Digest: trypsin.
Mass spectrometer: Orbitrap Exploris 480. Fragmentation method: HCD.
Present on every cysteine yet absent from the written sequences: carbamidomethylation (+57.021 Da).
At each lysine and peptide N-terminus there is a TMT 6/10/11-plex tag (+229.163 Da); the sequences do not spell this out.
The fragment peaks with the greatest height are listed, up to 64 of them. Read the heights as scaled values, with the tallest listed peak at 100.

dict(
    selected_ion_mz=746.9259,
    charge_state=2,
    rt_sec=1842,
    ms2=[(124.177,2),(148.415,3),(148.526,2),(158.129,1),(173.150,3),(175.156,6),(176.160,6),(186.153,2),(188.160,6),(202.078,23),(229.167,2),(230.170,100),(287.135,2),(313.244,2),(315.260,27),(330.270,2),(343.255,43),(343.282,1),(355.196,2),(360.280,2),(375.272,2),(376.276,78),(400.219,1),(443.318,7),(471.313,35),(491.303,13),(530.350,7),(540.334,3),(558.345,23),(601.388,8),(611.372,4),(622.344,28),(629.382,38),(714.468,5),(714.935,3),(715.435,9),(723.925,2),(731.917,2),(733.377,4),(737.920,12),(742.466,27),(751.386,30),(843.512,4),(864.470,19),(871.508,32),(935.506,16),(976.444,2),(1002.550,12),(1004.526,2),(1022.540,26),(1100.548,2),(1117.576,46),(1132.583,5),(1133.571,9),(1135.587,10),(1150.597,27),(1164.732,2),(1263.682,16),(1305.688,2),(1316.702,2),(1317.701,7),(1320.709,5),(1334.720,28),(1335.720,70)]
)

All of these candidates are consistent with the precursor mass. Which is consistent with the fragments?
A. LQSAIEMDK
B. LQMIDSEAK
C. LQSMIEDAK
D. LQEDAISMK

A
Matched b and y ions per candidate: 16 for A, 7 for B, 8 for C and 6 for D.

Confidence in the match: 99%
Assigned peaks: 230.170: whole tag; 287.135: QSA internal; 315.260: a1; 343.255: b1; 376.276: y1; 400.219: QSAI internal; 443.318: a2; 471.313: b2; 491.303: y2; 530.350: a3; 540.334: b3-18; 558.345: b3; 601.388: a4; 611.372: b4-18; 622.344: y3; 629.382: b4; 714.468: a5; 733.377: y4-18; 737.920: prec-18^2; 742.466: b5; 751.386: y4; 843.512: a6; 864.470: y5; 871.508: b6; 935.506: y6; 1002.550: b7; 1004.526: y7-18; 1022.540: y7; 1100.548: b8-17; 1117.576: b8; 1132.583: y8-18; 1133.571: y8-17; 1150.597: y8